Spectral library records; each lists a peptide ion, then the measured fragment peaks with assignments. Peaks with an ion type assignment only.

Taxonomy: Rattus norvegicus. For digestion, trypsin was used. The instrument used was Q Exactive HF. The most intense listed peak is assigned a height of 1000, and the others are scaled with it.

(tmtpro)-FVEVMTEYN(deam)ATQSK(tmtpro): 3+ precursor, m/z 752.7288
<peaks>
    120.081	95 <immonium F>
    136.076	306 <immonium Y>
    230.114	60 <int TQ>
    231.097	73 <int TE>
    279.098	58 <int YN(deam)>
    305.214	101 <intact tag>
    451.320	309 <y1>
    452.283	138 <b1>
    538.352	582 <y2>
    551.351	170 <b2>
    648.401	67 <y3-H2O>
    649.384	112 <y3-NH3>
    666.411	234 <y3>
    680.394	883 <b3>
    767.458	370 <y4>
    779.462	1000 <b4>
    838.498	78 <y5>
    910.502	397 <b5>
    953.522	206 <y6>
    993.539	329 <b6-H2O>
    1011.550	195 <b6>
    1116.586	113 <y7>
    1122.582	182 <b7-H2O>
    1140.593	254 <b7>
</peaks>
Confidence: 0.99

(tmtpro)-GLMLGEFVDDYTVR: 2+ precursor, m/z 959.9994
<peaks>
    120.081	83 <immonium F>
    136.076	63 <immonium Y>
    175.119	151 <y1>
    305.215	79 <intact tag>
    362.236	77 <b1>
    475.320	105 <b2>
    538.299	348 <y4>
    606.361	123 <b3>
    653.326	293 <y5>
    719.446	90 <b4>
    776.466	44 <b5>
    905.509	122 <b6>
    1014.489	77 <y8>
    1052.579	68 <b7>
    1200.553	149 <y10>
    1266.673	57 <b9>
    1313.637	91 <y11>
    1381.701	83 <b10>
    1444.679	91 <y12>
    1918.991	1000 <p>
</peaks>
Confidence: 0.99